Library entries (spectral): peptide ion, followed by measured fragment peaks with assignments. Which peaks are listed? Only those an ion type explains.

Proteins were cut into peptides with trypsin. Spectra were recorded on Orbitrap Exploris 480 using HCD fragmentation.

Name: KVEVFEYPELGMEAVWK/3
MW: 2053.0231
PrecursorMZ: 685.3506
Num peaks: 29
102.055 16 imm(E)
104.053 13 imm(M)
120.081 35 imm(F)
129.102 25 y1-H2O
130.086 10 y1-NH3
136.076 100 imm(Y)
143.118 13 int LG-CO
147.113 19 y1
159.092 61 imm(W)
171.113 12 int LG
199.107 22 int PE-CO
201.123 11 int VE-CO
227.103 48 int PE
229.117 14 int VE
333.192 34 y2
456.282 13 b4
503.299 11 y4
580.293 29 y10++
603.346 11 b5
632.341 17 y5
732.393 53 b6
763.380 18 y6
820.403 88 y7
867.462 15 a7
895.455 81 b7
933.485 47 y8
1062.537 18 y9
1121.550 37 b9
1159.591 24 y10
Posterior probability: 0.99

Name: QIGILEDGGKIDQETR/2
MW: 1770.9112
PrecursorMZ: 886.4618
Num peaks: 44
175.119 6 y1
214.155 20 a2
224.138 3 b2-H2O
225.122 3 b2-NH3
242.149 13 b2
276.166 13 y2
281.159 3 b3-H2O
284.196 4 int IGI
299.170 15 b3
358.160 2 int LED
384.259 7 a4
394.244 4 b4-H2O
395.228 14 b4-NH3
405.204 2 y3
412.256 13 b4
508.312 7 b5-NH3
525.336 4 b5
533.266 20 y4
624.285 4 y11++
648.295 11 y5
654.379 2 b6
680.833 6 y12++
737.381 3 y13++
751.397 4 b7-H2O
761.375 10 y6
765.892 16 y14++
769.403 4 b7
822.431 5 y15++
877.462 39 parent-H2O++
877.951 100 parent-NH3++
889.473 2 y7
946.495 4 y8
1003.517 29 y9
1107.589 3 b11-NH3
1118.540 24 y10
1221.646 2 b12-H2O
1222.636 6 b12-NH3
1229.571 3 y11-H2O
1230.558 3 y11-NH3
1239.650 4 b12
1247.584 34 y11
1360.672 38 y12
1473.758 3 y13
1530.775 23 y14
Posterior probability: 0.99

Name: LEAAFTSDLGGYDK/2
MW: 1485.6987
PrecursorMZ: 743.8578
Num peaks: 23
102.055 8 imm(E)
120.081 24 imm(F)
129.102 15 y1-H2O
136.076 31 imm(Y)
147.113 11 y1
215.139 69 a2
243.133 100 b2
262.138 6 y2
272.126 9 int EAA
290.152 7 int AAF
314.171 58 b3
357.212 8 a4
385.206 18 b4
482.219 8 y4
539.244 19 y5
652.329 23 y6
767.356 12 y7
854.387 43 y8
955.436 83 y9
1102.502 77 y10
1173.542 44 y11
1244.579 72 y12
1373.631 8 y13
Posterior probability: 0.99

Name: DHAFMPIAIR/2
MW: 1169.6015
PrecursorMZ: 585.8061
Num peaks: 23
104.053 11 imm(M)
110.071 15 imm(H)
120.081 9 imm(F)
157.134 3 int IA-CO
175.119 15 y1
185.129 3 int IA
209.103 5 int HA
225.098 20 a2
235.082 8 b2-H2O
253.093 100 b2
306.118 9 b3-H2O
324.130 50 b3
443.203 5 a4
453.189 3 b4-H2O
471.197 17 b4
528.295 7 y9++
552.350 3 y5-NH3
569.376 44 y5
576.802 7 parent-H2O++
602.237 8 b5
700.416 31 y6
847.484 69 y7
918.521 86 y8
Posterior probability: 0.99